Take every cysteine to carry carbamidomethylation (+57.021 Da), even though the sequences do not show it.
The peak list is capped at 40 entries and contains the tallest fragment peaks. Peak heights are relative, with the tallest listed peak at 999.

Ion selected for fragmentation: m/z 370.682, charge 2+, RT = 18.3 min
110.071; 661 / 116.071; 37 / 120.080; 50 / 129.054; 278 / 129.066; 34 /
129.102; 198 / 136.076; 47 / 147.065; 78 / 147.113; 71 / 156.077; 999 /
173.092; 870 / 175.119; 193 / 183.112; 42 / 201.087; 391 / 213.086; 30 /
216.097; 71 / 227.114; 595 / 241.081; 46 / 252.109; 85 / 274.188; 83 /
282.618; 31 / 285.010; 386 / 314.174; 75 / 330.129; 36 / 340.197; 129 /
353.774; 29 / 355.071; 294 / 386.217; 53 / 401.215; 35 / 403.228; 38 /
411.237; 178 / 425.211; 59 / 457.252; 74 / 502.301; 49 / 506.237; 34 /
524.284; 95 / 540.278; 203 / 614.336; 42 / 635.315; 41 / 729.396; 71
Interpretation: AEEALAH - 0.95
Modified residues: none; Formula: C31H49N9O12; Share of listed intensity explained: 61%; Bond coverage: 5 of 6; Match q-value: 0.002; Precursor neutral mass: 739.349 Da; Stretches of unproven order: A1-E2
Labelled peaks: 156.077 -> y1, 227.114 -> y2, 340.197 -> y3, 411.237 -> y4, 540.278 -> y5, 201.087 -> b2, 330.129 -> b3, 173.092 -> a2, 314.174 -> internal-EAL, 110.071 -> immonium H

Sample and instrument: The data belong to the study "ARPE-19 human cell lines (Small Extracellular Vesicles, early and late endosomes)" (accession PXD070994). Taxon: Homo sapiens. The study asks how LAMP2A, whose levels decline with aging, affects endosomal maturation, the protein content of endosomes and the exosome pathway in retinal pigment epithelial cells. Wild-type and knockout ARPE-19 cells were compared by label-free proteomics of small extracellular vesicles, early endosomes and late endosomes. Sample conditions: strain: ARPE-19; material: late endosomes; genotype: wild type. Proteins were subjected to digestion with trypsin. The instrument used was Q Exactive HF.